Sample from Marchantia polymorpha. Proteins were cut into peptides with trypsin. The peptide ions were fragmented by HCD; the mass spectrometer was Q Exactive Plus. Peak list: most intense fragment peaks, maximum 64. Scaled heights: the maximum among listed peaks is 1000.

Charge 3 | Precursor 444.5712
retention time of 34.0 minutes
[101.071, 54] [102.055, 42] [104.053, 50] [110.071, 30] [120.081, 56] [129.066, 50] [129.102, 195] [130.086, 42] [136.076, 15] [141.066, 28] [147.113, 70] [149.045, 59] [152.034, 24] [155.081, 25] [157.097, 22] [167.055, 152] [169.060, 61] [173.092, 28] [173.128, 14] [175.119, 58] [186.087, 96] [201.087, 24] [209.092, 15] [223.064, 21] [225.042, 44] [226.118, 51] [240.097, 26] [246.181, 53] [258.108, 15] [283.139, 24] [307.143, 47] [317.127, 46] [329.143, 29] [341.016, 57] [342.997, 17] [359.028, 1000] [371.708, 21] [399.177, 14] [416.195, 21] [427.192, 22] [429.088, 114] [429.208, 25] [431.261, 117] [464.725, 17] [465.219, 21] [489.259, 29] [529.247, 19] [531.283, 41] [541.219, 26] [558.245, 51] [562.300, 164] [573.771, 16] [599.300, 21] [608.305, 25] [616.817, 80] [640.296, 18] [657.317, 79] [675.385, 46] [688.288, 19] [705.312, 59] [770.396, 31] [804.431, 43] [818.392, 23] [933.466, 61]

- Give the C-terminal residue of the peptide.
  Lysine (K).

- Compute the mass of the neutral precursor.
  The value is 1330.692 Da, the product of (m/z − 1.00728) and 3.

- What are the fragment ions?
  101.071 is Q immonium, 102.055 is E immonium, 104.053 is M immonium, 129.102 is a2, 130.086 is y1-NH3, 147.113 is y1, 157.097 is b2, 246.181 is y2, 317.127 is int. MGQ, 416.195 is int. MGQV, 429.208 is int. GNKE, 431.261 is y4, 531.283 is y9^2, 562.300 is y5, 608.305 is y11-NH3^2, 616.817 is y11^2, 640.296 is b6-NH3, 657.317 is b6, 675.385 is y6, 770.396 is b7, 804.431 is y7, 933.466 is y8

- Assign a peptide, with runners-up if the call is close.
  VGNKEEIMGQVK, probability 0.99

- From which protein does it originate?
  C2 domain-containing protein (AXG93_1112s1290, A0A176WCK5), residues 438 to 449; number of other genes with the same peptide: 1.